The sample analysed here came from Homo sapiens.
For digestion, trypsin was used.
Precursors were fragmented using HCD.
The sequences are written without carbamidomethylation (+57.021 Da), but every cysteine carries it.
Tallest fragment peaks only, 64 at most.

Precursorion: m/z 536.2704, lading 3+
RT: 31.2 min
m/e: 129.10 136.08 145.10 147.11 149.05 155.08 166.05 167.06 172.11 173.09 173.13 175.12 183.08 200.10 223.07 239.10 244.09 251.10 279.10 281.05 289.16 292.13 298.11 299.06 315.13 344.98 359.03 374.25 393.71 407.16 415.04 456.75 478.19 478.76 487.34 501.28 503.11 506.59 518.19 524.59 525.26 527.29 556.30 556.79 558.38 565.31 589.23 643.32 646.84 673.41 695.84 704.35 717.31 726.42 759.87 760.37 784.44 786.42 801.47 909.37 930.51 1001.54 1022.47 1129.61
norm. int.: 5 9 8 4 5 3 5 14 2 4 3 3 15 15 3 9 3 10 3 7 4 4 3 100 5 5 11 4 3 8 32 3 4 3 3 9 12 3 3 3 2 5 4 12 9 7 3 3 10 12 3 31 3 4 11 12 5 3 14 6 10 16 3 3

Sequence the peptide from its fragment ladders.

The 3+ precursor ion, m/z 536.2704, has neutral mass 1605.789 Da.

y series, C-terminal residue first, counted from water plus a proton (19.018):
y1 147.11: +128.09 = K
y3 374.25: +227.14 = a gap, perhaps A + R, or L/I + N, or Q + V
y4 487.34: +113.09 = L/I
y5 558.38: +71.04 = A
y6 673.41: +115.03 = D
y7 801.47: +128.06 = Q
y8 930.51: +129.04 = E
y9 1001.54: +71.03 = A
y10 1129.61: +128.07 = Q
MH+ - last y ion: 477.19 = a gap of unknown composition

b series, N-terminal end first, starting from the mass of a proton (1.007):
b2 200.10: +199.09 = a gap, perhaps A + Q
b3 315.13: +115.03 = D
b4 478.19: +163.06 = Y

These singly charged ions give only part of the sequence: <gap 199.09>DYQAEQDAL<gap 227.14>K. Leu and Ile weigh the same, so both are written L.

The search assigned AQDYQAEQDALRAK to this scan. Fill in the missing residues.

The gap of 199.09 is AQ, calculated 199.096.
The gap of 227.14 is RA, calculated 227.138.
Total: 1605.775 Da calculated, 1605.789 Da from the precursor.

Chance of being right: 0.99
Marked peaks:
147.11,y1
374.25,y3
487.34,y4
558.38,y5
673.41,y6
801.47,y7
930.51,y8
1001.54,y9
501.28,y9²⁺
1129.61,y10
565.31,y10²⁺
646.84,y11²⁺
704.35,y12²⁺
200.10,b2
315.13,b3
478.19,b4
129.10,y1-H2O
784.44,y7-NH3
456.75,y8-H2O²⁺
556.30,y10-H2O²⁺
556.79,y10-NH3²⁺
695.84,y12-NH3²⁺
759.87,y13-NH3²⁺
183.08,b2-NH3
298.11,b3-NH3
589.23,b5-NH3
172.11,a2
244.09,internal QD
251.10,internal DY-CO
279.10,internal DY
292.13,internal YQ
407.16,internal QDY
136.08,immonium Y
760.37,y13-NH3²⁺ iso1